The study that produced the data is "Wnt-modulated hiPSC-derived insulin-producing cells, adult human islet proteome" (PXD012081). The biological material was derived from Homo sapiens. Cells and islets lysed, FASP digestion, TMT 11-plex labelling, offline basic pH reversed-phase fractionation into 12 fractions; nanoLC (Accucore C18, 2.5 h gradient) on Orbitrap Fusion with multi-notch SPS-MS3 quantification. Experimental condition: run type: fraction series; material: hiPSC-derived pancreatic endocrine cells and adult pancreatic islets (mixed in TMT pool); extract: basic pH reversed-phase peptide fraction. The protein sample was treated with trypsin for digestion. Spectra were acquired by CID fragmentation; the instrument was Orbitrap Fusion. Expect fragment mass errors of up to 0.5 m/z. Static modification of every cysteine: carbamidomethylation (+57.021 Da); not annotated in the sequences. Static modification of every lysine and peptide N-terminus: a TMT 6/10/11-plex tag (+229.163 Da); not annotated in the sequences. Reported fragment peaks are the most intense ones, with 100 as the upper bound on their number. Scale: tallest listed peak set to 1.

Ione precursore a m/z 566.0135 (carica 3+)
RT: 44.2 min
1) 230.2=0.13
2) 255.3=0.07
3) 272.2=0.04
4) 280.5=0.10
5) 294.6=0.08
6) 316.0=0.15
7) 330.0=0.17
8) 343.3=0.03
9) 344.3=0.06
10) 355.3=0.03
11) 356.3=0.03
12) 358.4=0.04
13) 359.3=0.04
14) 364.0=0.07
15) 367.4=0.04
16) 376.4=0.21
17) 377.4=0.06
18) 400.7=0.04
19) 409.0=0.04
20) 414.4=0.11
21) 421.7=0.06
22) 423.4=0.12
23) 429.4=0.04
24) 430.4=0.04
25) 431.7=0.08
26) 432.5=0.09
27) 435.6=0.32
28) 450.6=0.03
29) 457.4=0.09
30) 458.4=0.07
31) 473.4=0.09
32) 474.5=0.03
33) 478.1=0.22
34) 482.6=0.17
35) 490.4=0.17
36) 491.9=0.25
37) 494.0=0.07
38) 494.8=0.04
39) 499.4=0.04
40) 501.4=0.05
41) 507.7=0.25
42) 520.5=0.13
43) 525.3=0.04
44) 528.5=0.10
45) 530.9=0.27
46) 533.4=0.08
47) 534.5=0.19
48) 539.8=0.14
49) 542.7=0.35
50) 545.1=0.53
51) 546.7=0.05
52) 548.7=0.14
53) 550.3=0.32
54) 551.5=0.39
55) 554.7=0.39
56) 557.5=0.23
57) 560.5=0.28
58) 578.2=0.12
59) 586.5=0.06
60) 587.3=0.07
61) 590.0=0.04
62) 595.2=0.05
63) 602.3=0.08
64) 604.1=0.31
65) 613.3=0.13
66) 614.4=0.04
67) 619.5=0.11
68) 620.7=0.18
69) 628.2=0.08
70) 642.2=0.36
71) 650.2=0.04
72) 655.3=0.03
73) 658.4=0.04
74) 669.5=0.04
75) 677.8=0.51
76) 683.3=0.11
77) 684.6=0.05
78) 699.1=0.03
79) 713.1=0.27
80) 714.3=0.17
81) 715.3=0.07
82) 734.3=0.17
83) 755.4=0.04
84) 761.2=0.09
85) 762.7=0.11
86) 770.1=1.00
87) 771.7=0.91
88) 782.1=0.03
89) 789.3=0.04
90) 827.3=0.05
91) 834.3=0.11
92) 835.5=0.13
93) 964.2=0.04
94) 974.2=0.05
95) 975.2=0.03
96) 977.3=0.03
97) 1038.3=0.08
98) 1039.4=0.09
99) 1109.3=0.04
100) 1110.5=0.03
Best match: KAPNLTAQAAPR, probability 99%
Mods: only the fixed ones; Molecular formula: C69[13C]8H132N20[15N]2O20; Intensity explained: 21%; Backbone bonds with an ion: 10 of 11; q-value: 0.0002; Protein match: N-alpha-acetyltransferase 80 (NAA80, Q93015); Order taken from the database: P11-R12
Explained peaks:
y2+	272.2
b2++	330.0
y3+	343.3
y4+ or y8++	414.4
b4++	435.6
b5++	491.9
y5-NH3+	525.3
b6++	542.7
b7++	578.2
b1+	587.3
y6+	613.3
y6+ iso1	614.4
b8++	642.2
b2+	658.4
b9++	677.8
b10++	713.1
b3+	755.4